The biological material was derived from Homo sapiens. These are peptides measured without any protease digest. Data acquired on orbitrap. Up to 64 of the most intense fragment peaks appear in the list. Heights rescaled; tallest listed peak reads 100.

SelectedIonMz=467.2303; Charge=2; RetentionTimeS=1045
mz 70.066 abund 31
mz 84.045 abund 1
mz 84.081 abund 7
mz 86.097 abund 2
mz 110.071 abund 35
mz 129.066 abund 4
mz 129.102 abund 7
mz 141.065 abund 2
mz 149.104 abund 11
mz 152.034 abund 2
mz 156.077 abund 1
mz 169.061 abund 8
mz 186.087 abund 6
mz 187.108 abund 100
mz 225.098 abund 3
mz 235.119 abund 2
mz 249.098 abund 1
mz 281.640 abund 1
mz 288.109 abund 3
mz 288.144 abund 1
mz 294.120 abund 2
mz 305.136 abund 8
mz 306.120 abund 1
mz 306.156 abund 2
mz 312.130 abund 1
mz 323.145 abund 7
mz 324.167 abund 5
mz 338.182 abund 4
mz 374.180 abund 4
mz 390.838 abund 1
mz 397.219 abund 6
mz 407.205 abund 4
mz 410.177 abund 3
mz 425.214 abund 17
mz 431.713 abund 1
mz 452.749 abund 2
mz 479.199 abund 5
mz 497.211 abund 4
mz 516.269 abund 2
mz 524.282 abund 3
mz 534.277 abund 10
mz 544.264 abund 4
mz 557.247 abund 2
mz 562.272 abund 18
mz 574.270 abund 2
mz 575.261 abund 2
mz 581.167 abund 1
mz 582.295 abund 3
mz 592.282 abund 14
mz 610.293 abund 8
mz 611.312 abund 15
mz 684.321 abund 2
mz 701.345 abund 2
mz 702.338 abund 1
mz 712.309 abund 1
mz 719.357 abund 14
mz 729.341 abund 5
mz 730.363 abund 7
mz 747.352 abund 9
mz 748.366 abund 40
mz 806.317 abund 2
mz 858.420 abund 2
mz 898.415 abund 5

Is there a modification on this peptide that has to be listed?
Modifications to report: none.

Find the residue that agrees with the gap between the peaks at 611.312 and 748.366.
A residue mass of 137.059, that of histidine (H), matches the observed gap of 137.054.

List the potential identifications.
{"GQHSSIHPA": 0.99}

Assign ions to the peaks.
70.066 (imm(P)) | 84.045 (imm(Q-NH3)) | 86.097 (imm(L/I)) | 110.071 (imm(H)) | 169.061 (b2-NH3) | 186.087 (b2) | 187.108 (y2) | 225.098 (HS internal) | 235.119 (HP internal) | 294.120 (HSS-H2O internal) | 305.136 (b3-H2O) | 306.120 (b3-NH3) | 306.156 (y3-H2O) | 312.130 (HSS internal) | 323.145 (b3) | 324.167 (y3) | 338.182 (SIH internal) | 374.180 (b7^2) | 410.177 (b4) | 425.214 (HSSI internal) | 479.199 (b5-H2O) | 497.211 (b5) | 524.282 (y5) | 582.295 (a6) | 592.282 (b6-H2O) | 610.293 (b6) | 611.312 (y6) | 719.357 (a7) | 729.341 (b7-H2O) | 730.363 (y7-H2O) | 747.352 (b7) | 748.366 (y7) | 858.420 (y8-H2O)

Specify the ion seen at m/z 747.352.
mz=747.352; ion=b7; description=the first 7 residues (GQHSSIH), charge 1+

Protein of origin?
Nucleoside diphosphate kinase, mitochondrial (NME4, O00746), residues 179 to 187.

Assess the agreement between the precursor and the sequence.
Error -0.4 ppm vs. calculated m/z 467.2305.